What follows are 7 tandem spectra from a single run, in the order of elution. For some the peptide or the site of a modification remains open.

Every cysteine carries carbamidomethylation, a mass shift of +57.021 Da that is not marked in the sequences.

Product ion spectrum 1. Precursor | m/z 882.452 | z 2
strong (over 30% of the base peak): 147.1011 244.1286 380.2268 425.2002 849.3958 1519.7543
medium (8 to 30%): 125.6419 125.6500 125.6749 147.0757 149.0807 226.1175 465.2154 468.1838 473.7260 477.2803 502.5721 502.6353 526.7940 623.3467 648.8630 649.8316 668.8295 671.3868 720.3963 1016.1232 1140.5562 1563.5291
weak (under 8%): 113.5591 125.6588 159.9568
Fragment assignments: 1519.7543 (y12); 244.1286 (b2); 226.1175 (b2-H2O)
Best match: DKMVLECLLNLMQR at M+1 [30%]

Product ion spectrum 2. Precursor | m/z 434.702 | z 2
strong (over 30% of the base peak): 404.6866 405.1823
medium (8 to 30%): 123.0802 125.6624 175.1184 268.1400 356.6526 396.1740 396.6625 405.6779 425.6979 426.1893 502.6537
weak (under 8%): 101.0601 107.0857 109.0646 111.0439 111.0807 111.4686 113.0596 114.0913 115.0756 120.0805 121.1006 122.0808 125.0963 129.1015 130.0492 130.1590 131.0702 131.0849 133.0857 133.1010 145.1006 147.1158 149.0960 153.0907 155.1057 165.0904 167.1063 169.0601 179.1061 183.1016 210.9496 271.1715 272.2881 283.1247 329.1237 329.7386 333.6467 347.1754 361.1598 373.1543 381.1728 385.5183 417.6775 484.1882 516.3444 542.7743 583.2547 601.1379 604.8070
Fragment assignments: no assignments
Best match: unknown

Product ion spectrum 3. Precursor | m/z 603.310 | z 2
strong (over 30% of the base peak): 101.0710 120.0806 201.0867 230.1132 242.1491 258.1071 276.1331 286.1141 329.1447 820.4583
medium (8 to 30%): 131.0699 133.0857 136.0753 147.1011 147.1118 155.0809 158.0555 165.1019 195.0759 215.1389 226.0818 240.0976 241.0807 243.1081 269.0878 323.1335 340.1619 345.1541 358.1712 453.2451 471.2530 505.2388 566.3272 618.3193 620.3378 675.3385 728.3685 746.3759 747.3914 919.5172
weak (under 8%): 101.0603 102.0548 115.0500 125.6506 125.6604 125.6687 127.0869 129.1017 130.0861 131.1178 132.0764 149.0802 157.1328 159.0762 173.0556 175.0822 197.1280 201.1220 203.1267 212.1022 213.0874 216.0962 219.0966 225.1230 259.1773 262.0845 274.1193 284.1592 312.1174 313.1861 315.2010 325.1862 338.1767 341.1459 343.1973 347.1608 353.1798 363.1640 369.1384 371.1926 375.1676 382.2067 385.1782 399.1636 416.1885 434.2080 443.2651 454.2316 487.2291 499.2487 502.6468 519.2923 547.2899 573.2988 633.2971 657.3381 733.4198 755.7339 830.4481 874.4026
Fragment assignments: 219.0966 (y2); 347.1608 (y3); 276.1331 (b2); 363.1640 (b3); 434.2080 (b4); 505.2388 (b5); 618.3193 (b6); 675.3385 (b7); 746.3759 (b8); 201.0867 (y2-H2O); 329.1447 (y3-H2O); 345.1541 (b3-H2O); 416.1885 (b4-H2O); 487.2291 (b5-H2O); 657.3381 (b7-H2O); 728.3685 (b8-H2O); 212.1022 (int(SAA-H2O)); 230.1132 (int(SAA)); 242.1491 (int(AIG)); 313.1861 (int(ALQ)); 343.1973 (int(SAAI)); 353.1798 (int(LQE-H2O)); 358.1712 (int(QSAA)); 371.1926 (int(LQE)); 101.0710 (Q immonium); 102.0548 (E immonium); 120.0806 (F immonium)
Best match: FQSAAIGALQEA [99%]
Modifications: none
Specificity: one end was not made by the enzyme
Residues the ladder does not order: F1-Q2, E11-A12

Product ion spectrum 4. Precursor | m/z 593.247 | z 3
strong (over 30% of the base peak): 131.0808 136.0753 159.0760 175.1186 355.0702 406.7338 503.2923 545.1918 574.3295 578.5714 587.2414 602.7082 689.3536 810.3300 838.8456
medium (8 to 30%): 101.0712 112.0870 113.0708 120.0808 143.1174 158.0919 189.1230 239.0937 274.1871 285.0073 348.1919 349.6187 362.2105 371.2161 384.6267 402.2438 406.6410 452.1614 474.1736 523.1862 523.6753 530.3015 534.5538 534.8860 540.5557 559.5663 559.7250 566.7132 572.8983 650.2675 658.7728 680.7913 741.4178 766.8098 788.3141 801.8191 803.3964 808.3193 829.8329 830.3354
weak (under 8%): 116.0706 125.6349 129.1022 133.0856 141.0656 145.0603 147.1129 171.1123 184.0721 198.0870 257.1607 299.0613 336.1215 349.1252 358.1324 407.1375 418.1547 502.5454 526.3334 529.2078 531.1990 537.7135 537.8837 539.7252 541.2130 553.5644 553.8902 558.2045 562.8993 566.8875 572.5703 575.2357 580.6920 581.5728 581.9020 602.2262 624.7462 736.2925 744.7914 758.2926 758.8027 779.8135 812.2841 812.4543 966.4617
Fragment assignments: 175.1186 (y1); 274.1871 (y2); 402.2438 (y3); 503.2923 (y4); 574.3295 (y5); 689.3536 (y6); 803.3964 (y7); 966.4617 (y8); 680.7913 (y11²⁺); 766.8098 (y13²⁺); 810.3300 (y14²⁺); 540.5557 (y14³⁺); 838.8456 (y15²⁺); 559.5663 (y15³⁺); 159.0760 (b2); 418.1547 (b5); 158.0919 (y1-NH3); 257.1607 (y2-NH3); 758.2926 (y13-NH3²⁺); 801.8191 (y14-NH3²⁺); 829.8329 (y15-H2O²⁺); 830.3354 (y15-NH3²⁺); 141.0656 (b2-H2O); 131.0808 (a2); 587.2414 (precursor-H2O³⁺); 145.0603 (int(GS)); 101.0712 (Q immonium); 112.0870 (R-NH3 immonium); 136.0753 (Y immonium)
Best match: TGSGDIENYNDATQVR + a calcium ion in place of two protons (+37.947 Da) (site open) [90%]

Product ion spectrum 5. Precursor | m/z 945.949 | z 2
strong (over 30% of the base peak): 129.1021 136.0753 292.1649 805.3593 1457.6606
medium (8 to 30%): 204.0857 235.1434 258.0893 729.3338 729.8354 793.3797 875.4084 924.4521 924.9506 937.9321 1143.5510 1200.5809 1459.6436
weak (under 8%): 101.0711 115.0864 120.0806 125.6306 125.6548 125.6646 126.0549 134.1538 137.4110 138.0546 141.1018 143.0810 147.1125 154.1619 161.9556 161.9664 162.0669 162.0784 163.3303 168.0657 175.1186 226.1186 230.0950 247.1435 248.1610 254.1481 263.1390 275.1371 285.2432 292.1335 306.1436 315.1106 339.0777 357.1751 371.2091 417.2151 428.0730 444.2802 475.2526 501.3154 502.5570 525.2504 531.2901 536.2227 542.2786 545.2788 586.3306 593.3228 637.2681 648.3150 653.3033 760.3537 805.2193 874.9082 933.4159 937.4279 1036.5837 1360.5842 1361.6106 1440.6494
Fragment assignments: 175.1186 (y1); 536.2227 (y4); 637.2681 (y5); 805.3593 (y7); 933.4159 (y8); 1143.5510 (y10); 1200.5809 (y11); 1457.6606 (y13); 729.3338 (y13²⁺); 793.3797 (y14²⁺); 874.9082 (y15²⁺); 143.0810 (b1); 306.1436 (b2); 531.2901 (b4); 417.2151 (b3-NH3); 115.0864 (a1); 937.4279 (precursor-NH3²⁺); 226.1186 (int(QP)); 230.0950 (int(PC-CO)); 258.0893 (int(PC)); 292.1649 (int(YK)); 315.1106 (int(PCG)); 525.2504 (int(PCGPI)); 653.3033 (int(PCGPIQ)); 101.0711 (Q immonium); 136.0753 (Y immonium); 729.8354 (y13²⁺ 13C); 875.4084 (y15²⁺ 13C); 937.9321 (precursor-NH3²⁺ 13C)
Best match: (carb)-VYKPCGPIQPATCNSR [85%]
Modifications: carbamylation on the N-terminus
Protein match: Mucin-5B (MUC5B, Q9HC84)
Protein positions: 5364-5379
Protein's organism: Homo sapiens
Residues the ladder does not order: P7-I8, P10-A11, C13-S15

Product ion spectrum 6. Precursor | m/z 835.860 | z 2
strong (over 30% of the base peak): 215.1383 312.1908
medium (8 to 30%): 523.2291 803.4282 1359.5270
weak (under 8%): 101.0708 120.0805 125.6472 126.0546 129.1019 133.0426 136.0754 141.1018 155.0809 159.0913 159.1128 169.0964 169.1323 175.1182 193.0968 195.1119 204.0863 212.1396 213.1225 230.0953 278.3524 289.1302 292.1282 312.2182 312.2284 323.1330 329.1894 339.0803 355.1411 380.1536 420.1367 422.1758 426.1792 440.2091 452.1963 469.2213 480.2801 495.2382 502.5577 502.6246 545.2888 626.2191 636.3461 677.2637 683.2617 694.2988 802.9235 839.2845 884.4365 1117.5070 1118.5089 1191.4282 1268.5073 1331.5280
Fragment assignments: 215.1383 (y2); 312.1908 (y3); 480.2801 (y5); 289.1302 (b2); 1191.4282 (b9); 1359.5270 (b11); 1331.5280 (a11); 141.1018 (int(PA-CO)); 169.0964 (int(PA)); 195.1119 (int(PP)); 355.1411 (int(CPP)); 420.1367 (int(CCV)); 426.1792 (int(PCPA)); 452.1963 (int(PPCP)); 523.2291 (int(PPCPA)); 133.0426 (C(cam) immonium)
Best match: KCCVECPPCPAPPV [75%]

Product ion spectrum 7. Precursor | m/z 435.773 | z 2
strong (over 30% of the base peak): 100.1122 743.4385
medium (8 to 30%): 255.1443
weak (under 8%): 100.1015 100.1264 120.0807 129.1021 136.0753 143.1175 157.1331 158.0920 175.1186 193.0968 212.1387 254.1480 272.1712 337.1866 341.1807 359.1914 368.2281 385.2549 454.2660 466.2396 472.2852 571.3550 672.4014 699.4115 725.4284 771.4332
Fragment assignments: 175.1186 (y1); 385.2549 (y3); 472.2852 (y4); 571.3550 (y5); 158.0920 (y1-NH3); 368.2281 (y3-NH3)
Best match: LVSVSPLR [75%]; or LVSVSLPR [5%]
The peaks leave doubt about the order of one residue pair.

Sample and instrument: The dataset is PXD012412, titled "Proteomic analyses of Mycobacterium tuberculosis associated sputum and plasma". Species listed for the study: Mycobacterium tuberculosis and Homo sapiens. Proteins digested by filter-aided sample preparation (FASP) with trypsin; shotgun LC-MS/MS on an Ultimate 3000 nano-LC coupled to a Q Exactive mass spectrometer, data-dependent acquisition. Sample details: extract: FASP tryptic digest. Digested with trypsin. Instrument = Q Exactive; fragmentation = HCD.